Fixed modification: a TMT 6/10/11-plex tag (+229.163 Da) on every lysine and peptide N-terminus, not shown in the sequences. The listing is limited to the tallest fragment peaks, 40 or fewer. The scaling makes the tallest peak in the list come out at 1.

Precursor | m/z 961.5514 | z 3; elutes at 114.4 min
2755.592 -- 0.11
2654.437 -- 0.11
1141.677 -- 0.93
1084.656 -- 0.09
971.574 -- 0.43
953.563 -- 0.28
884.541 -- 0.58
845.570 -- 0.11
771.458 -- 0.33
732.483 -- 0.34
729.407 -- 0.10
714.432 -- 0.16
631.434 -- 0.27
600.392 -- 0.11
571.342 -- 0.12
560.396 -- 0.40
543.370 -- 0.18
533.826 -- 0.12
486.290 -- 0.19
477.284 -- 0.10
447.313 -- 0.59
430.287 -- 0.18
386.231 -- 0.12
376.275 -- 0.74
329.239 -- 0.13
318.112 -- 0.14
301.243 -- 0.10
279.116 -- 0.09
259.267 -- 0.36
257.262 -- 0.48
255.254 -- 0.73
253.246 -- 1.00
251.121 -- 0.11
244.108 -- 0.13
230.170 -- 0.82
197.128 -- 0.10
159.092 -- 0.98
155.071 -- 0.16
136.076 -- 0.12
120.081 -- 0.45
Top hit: VTIGNGLSLGWVFMADFLTALAK (0.99)
Monoisotopic mass: 2881.6182 Da | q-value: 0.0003 | Measured neutral mass: 2881.632 Da | Residues whose order the peaks leave open: W11-F17
What each peak is:
mz,ion
159.092,imm W
1141.677,b10
230.170,cleaved tag
376.275,y1
447.313,y2
884.541,b7
120.081,imm F
971.574,b8
560.396,y3
732.483,y5
771.458,b6
953.563,b8-H2O
631.434,y4
430.287,b2
543.370,b3
714.432,b5
318.112,MAD internal
329.239,b1
244.108,GW internal
600.392,b4
251.121,FM-CO internal
845.570,y6
301.243,a1
1084.656,b9
279.116,FM internal

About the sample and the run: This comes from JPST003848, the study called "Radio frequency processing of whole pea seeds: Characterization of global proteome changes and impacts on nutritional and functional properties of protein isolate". Origin (species): Lathyrus oleraceus subsp. oleraceus. Recorded for this sample: material: seed protein isolate. Protease: trypsin. Measurements were performed with Q Exactive as the instrument.